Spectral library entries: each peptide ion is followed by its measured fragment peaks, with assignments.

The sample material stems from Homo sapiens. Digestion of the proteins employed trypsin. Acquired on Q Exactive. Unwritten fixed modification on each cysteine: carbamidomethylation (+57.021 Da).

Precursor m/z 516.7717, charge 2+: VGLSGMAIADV
129.102 13 a2
147.113 12
157.134 16
187.072 14
187.091 59
204.134 10
210.025 10
211.010 15
215.103 12 y2-H2O
233.114 61 y2
251.070 12
258.146 9 internal GLS
260.107 10 internal GMA
270.184 10 b3
276.100 15 internal SGM
300.156 11 internal IAD
304.154 13 y3
315.168 9 internal GLSG
329.128 11
341.204 12
347.140 28 internal SGMA
371.189 11
393.195 17
401.707 51
410.712 82
415.201 21
422.241 9
441.246 10
446.207 18
460.224 16
462.159 11
469.272 9
475.226 9
480.167 15
485.218 24
489.250 15
493.237 9
499.047 26
499.235 48
500.260 16
503.230 20
527.271 13 b6-H2O
537.225 36
540.313 23
545.279 26 b6
547.249 30
571.295 46
575.240 29
588.319 29 a7
593.249 10
598.299 51 b7-H2O
612.323 18
613.344 8
616.312 100 b7
630.323 23
633.388 26
636.295 30
661.381 34
721.349 10
729.401 17 b8
762.358 13
806.294 15
858.512 15
863.324 12
Probability: 99%

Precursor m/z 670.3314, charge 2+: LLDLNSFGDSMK
147.113 1 y1
179.037 1
199.181 9 a2
201.124 2 internal LD-CO
210.026 7
211.009 3
227.175 3 b2
229.118 2 internal LD
269.004 1
277.119 1
278.153 1 y2
342.200 8 b3
342.214 2
343.162 2 internal DLN
365.185 6 y3
384.958 9
400.952 2
402.968 3
407.155 1 internal SFGD
412.180 1
424.954 1
430.193 1 internal DLNS
443.032 11
480.213 3 y4
484.957 3
502.967 1
537.234 14 y5
558.942 2
576.950 7
594.961 47
602.343 1
612.969 2
656.361 1 b6
659.347 9
684.302 16 y6
736.300 5
739.407 3
753.324 3 y7-H2O
758.421 2
771.334 28 y7
810.446 4
819.323 2
825.411 2
866.500 2
867.365 3 y8-H2O
868.353 12 y8-NH3
885.377 45 y8
909.561 4
981.428 5 y9-NH3
984.480 6
998.462 32 y9
1047.451 10
1078.463 3
1083.546 3
1095.468 16 y10-H2O
1096.457 7 y10-NH3
1113.488 100 y10
1197.580 5
1209.553 4 y11-NH3
1226.572 19 y11
Probability: 99%

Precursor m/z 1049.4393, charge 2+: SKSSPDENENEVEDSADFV
138.055 5
204.087 6
210.025 10
211.010 5
265.155 6 y2
269.015 8
327.021 6
389.131 6 internal DSAD
451.184 5
500.163 5
501.762 6
511.323 5
518.175 6
602.278 9 b6
609.250 7 b11^2
617.238 6
731.319 6 b7
828.298 6
845.370 10 b8
855.474 5
878.430 6
899.449 5
925.968 13
929.411 5
934.412 41
961.548 36
974.408 14 b9
1002.510 100
1006.523 22
1014.464 5
1024.583 13
1032.502 30
1043.956 8
1088.445 11 b10
1096.520 5
1101.569 6
1115.501 5
1131.551 27
1148.555 16
1161.542 5
1171.445 7
1172.583 10
1200.469 11 b11-NH3
1217.491 51 b11
1230.619 22
1253.502 6 y11
1280.565 6
1288.557 6
1298.539 22 b12-H2O
1309.642 21
1316.564 83 b12
1359.643 18
1404.046 7
1410.706 23
1423.704 29
1427.575 17 b13-H2O
1437.671 7
1444.579 56
1445.626 14 b13
1482.697 9
1560.637 22 b14
1608.736 22
1717.694 10
1833.711 58 b17
Probability: 99%

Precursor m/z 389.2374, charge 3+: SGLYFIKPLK
120.081 4 imm F
129.102 9 y1-H2O
130.086 3 y1-NH3
136.076 23 imm Y
143.118 8 internal GL-CO
145.061 3 b2
147.113 5 y1
171.113 2 internal GL
183.149 3 internal PL-CO
188.071 1
192.999 3
194.995 2
205.097 1
211.144 4 internal PL
233.165 3 internal FI-CO
242.187 4 y2-H2O
249.160 10 internal LY-CO
258.145 3 b3
260.197 4 y2
261.160 1 internal FI
277.155 4 internal LY
283.144 18 internal YF-CO
289.155 2
311.139 15 internal YF
321.229 1
334.176 6 internal GLY
339.239 12 y3-H2O
357.250 69 y3
367.234 5
373.251 7 y6^2
393.216 1
421.214 2
424.225 8 internal LYF
454.786 17 y7^2
467.334 8 y4-H2O
481.160 1
481.240 2
485.345 37 y4
511.324 1 y8^2
552.310 2
571.403 2
580.417 4
598.429 53 y5
745.497 100 y6
762.452 4
908.560 68 y7
Probability: 99%

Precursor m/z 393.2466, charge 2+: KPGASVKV
129.103 33
130.087 4
136.076 4
147.113 5
164.119 6
175.119 6
181.109 5
185.166 3
226.119 8 internal PGA
226.154 3 b2
246.182 9 y2
249.162 3
251.151 3
275.126 3
277.203 8
279.667 4
292.152 3
295.140 9
297.156 4
305.199 3
313.151 11 internal PGAS
323.172 8
329.200 10 y7^2
335.169 12
343.715 10
366.213 5
384.228 14
389.204 7
395.681 4
405.220 5
412.221 21 internal PGASV
424.225 4 b5-NH3
432.286 4 y4
439.233 2
441.248 9 b5
450.178 3
456.256 6
477.285 4
488.266 7
494.315 3
495.299 5
503.319 3 y5
505.281 5
509.243 4
512.321 26 a6
522.304 16 b6-H2O
540.316 67 b6
558.327 21
559.326 33
560.354 7
569.347 6
612.387 6
621.377 5
625.327 4
639.389 6 y7-H2O
640.384 11
650.395 4 b7-H2O
657.396 100 y7
668.411 30 b7
686.420 26
687.319 7
693.310 3
696.364 5
790.359 3
Probability: 99%

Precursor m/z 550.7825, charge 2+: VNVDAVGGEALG
157.133 6 internal AL-CO
185.128 7 internal AL
187.071 7 internal DA
189.123 16 y2
214.118 30 b2
244.093 17 internal GGE
244.166 9
258.109 8 internal GEA
286.139 20 internal VDA
312.156 7
313.187 14 b3
315.130 29 internal GGEA
329.145 16 internal NVD
343.162 11 internal DAVG
373.208 10
383.172 16
385.206 11 internal VDAV
400.180 52 internal NVDA
410.198 6 b4-H2O
414.196 16
427.181 8
428.215 26 b4
437.203 8
445.721 10
454.231 19
471.254 15 a5
482.219 27 b5-NH3
485.263 8
494.248 28
499.250 85 b5
507.312 8
511.215 7
529.226 15
538.229 10
553.299 12
556.267 23
570.321 7 a6
581.293 30 b6-NH3
598.320 66 b6
600.256 8
610.287 16
613.304 7
627.305 12
655.342 11 b7
669.268 20
674.362 6
681.326 7
695.335 18 b8-NH3
699.340 7
712.365 43 b8
725.333 10
742.334 43
795.362 16
807.401 8
813.394 14
823.396 12 b9-H2O
824.383 20 b9-NH3
841.408 100 b9
872.459 10
890.440 91
894.425 10 b10-H2O
912.440 20 b10
967.517 9
1008.176 9
Probability: 99%